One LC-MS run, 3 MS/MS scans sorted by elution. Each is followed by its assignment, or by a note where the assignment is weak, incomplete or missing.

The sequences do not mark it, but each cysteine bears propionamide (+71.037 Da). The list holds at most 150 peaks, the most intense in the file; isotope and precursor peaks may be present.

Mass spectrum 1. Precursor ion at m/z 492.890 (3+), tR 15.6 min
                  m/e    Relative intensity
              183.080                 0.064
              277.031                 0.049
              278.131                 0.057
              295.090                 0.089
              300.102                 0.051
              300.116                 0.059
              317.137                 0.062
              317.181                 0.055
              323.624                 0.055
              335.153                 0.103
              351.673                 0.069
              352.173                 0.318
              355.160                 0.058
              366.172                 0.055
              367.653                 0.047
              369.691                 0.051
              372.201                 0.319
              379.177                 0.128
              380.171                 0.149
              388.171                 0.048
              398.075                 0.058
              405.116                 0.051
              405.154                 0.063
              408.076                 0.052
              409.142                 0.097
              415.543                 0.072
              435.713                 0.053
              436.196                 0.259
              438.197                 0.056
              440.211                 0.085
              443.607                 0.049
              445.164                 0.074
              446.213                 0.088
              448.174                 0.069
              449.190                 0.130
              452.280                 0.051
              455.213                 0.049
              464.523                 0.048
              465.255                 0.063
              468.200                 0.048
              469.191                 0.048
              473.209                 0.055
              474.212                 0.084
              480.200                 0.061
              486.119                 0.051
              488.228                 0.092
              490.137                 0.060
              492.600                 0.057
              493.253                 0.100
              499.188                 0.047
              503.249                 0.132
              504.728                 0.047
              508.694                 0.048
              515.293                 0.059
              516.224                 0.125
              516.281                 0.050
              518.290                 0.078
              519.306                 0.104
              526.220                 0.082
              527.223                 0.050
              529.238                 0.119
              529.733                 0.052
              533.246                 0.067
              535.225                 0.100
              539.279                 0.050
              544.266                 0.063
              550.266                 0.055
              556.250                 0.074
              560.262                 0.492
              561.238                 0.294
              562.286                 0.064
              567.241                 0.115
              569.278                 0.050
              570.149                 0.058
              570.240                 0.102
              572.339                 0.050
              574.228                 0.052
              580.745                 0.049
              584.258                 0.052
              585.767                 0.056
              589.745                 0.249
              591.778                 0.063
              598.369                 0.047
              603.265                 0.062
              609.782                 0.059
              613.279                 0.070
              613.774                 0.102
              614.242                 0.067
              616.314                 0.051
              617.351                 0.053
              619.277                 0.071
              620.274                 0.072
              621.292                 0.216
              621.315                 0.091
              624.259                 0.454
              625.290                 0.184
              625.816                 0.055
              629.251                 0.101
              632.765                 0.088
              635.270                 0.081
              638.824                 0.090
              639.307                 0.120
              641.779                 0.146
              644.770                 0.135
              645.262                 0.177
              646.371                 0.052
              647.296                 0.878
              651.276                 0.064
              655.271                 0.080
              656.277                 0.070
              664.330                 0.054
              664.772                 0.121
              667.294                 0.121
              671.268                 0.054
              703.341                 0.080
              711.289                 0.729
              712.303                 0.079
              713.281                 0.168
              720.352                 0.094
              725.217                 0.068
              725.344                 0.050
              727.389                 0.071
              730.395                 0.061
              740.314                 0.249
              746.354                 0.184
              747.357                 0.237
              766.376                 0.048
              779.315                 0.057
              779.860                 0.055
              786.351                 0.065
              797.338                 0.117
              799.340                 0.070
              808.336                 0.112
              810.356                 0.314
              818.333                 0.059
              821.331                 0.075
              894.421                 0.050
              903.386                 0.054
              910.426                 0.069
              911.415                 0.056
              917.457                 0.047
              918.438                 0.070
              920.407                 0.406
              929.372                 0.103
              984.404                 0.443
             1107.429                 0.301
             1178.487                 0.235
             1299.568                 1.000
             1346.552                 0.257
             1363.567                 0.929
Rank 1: IGQGHCVSGMGM(ox)GR, 99%
Marked peaks:
  372.201 y4-CH4SO+
  379.177 y3+
  436.196 y4+
  468.200 GHCV internal
  529.238 y10-CH4SO++
  560.262 y6-CH4SO+
  561.238 y10++
  567.241 y5+
  580.745 y11-H2O++
  589.745 y11++
  624.259 y6+
  644.770 y12-H2O++
  645.262 y12-NH3++
  647.296 y7-CH4SO+
  667.294 b6+
  711.289 y7+
  766.376 b7+
  810.356 y8+
  910.426 b9+
  920.407 y9-CH4SO+
  984.404 y9+
  1178.487 y11+
  1299.568 y13-CH4SO+
  1346.552 y13-NH3+
  1363.567 y13+

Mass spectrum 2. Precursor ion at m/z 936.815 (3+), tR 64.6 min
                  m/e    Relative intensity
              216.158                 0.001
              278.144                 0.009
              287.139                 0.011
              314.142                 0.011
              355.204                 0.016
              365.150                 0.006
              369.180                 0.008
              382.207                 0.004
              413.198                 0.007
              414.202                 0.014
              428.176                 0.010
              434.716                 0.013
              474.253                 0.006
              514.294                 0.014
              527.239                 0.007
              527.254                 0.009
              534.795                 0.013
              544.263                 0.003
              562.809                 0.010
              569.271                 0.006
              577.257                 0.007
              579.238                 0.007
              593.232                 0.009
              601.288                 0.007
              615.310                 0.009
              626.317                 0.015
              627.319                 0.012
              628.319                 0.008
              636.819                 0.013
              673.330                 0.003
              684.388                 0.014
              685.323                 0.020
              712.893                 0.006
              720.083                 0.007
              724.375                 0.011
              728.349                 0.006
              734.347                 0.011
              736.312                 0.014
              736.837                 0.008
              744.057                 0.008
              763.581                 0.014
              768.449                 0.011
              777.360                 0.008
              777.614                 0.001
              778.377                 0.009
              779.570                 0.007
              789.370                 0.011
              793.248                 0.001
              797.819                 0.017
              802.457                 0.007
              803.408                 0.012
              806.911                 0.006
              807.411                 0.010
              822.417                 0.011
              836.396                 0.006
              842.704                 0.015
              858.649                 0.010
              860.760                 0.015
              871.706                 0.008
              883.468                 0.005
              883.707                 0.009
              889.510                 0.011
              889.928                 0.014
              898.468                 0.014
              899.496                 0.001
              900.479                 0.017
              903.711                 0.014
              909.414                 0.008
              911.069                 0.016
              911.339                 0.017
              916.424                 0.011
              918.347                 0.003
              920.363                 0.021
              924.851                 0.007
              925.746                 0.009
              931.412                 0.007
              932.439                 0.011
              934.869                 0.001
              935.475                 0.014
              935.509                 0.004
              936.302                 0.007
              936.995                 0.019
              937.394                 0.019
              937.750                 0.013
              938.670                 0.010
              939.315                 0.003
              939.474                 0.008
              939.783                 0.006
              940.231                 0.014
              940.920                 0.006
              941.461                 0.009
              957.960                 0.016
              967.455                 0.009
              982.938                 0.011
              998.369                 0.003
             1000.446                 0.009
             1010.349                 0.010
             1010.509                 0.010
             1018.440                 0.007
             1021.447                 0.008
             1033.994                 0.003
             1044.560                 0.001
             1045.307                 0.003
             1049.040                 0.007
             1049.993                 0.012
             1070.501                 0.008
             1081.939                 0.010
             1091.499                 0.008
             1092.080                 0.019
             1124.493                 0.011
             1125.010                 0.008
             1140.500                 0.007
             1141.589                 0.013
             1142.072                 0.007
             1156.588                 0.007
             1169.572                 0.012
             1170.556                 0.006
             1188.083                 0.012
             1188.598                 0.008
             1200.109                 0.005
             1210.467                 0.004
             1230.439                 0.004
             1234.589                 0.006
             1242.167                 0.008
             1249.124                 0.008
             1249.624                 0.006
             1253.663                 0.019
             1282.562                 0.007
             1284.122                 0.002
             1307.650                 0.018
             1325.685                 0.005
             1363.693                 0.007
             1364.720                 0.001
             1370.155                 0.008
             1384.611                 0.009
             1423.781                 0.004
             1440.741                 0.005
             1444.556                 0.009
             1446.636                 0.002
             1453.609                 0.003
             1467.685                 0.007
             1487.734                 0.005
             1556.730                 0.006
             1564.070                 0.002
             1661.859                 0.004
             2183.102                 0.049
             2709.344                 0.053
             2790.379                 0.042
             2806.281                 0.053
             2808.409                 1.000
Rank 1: VPDTNVSLEDVSEVAPEKPITTENPK, 60%; else other, 40%
Marked peaks:
  413.198 b4+
  514.294 y9++
  527.239 b5+
  626.317 b6+
  627.319 b6+ 13C
  628.319 b6+ 13C2
  899.496 y8+
  1070.501 b10+
  1141.589 y21++
  1169.572 b11+
  1249.124 y23++
  1249.624 y23++ 13C
  1253.663 y11+
  1423.781 y13+
  1467.685 b14-NH3+
  2183.102 y20+
  2709.344 y25+
  2808.409 precursor+

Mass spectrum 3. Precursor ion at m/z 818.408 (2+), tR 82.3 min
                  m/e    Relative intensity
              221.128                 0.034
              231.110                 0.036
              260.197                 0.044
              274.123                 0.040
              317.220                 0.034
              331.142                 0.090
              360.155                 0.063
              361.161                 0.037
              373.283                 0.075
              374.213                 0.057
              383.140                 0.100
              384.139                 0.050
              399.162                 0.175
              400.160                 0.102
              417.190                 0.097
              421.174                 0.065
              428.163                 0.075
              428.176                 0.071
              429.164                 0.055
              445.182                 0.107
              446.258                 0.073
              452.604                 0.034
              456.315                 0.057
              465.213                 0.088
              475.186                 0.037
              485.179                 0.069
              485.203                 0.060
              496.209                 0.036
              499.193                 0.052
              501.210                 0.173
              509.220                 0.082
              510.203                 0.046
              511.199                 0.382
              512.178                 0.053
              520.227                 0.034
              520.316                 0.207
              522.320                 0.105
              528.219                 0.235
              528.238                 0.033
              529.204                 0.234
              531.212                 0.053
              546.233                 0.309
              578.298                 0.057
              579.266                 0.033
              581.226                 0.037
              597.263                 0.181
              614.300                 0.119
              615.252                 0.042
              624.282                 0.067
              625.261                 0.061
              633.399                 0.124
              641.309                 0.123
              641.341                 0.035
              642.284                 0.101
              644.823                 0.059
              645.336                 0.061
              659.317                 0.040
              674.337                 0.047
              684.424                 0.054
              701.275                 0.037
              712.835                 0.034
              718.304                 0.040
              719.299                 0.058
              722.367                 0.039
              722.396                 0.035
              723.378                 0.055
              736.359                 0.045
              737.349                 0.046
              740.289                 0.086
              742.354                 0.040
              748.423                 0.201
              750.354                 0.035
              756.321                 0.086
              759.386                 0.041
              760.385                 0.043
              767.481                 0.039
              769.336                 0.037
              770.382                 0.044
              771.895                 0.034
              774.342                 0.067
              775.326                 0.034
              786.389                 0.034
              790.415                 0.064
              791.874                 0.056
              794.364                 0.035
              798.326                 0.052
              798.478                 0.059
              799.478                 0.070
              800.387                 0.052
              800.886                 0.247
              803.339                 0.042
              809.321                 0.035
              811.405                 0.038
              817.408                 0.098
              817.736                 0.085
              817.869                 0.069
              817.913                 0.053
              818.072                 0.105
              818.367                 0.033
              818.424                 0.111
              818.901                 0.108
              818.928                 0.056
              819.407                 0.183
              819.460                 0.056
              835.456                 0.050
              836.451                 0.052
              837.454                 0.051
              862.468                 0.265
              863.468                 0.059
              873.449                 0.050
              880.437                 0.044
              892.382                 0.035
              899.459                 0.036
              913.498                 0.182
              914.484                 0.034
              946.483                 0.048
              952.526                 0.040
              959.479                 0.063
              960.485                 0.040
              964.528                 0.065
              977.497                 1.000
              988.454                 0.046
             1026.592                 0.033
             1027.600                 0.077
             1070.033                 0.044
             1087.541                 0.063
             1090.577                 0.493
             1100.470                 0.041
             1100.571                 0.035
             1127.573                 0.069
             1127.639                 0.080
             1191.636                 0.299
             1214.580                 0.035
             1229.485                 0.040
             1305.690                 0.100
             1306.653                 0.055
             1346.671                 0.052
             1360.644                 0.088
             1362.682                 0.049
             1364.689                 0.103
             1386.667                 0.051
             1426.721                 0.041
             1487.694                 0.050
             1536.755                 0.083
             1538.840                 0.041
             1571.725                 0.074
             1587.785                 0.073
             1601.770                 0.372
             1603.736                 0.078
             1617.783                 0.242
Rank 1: EVTTDLTPMHARHK, 90%
Marked peaks:
  417.190 VTTD internal
  528.219 b5-H2O+
  546.233 b5+
  641.309 b6-H2O+
  644.823 y11-H2O++
  659.317 b6+
  742.354 b7-H2O+
  959.479 y8-H2O+
  960.485 y8-H2O+ 13C
  977.497 y8+
  988.454 b9+
  1090.577 y9+
  1306.653 y11+

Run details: In terms of species, the sample is from Homo sapiens. The sample: material: cerebral cortex; clinical group: chronic traumatic encephalopathy; extract: sarkosyl-insoluble fraction. Enzyme: trypsin. Source instrument: timsTOF Pro.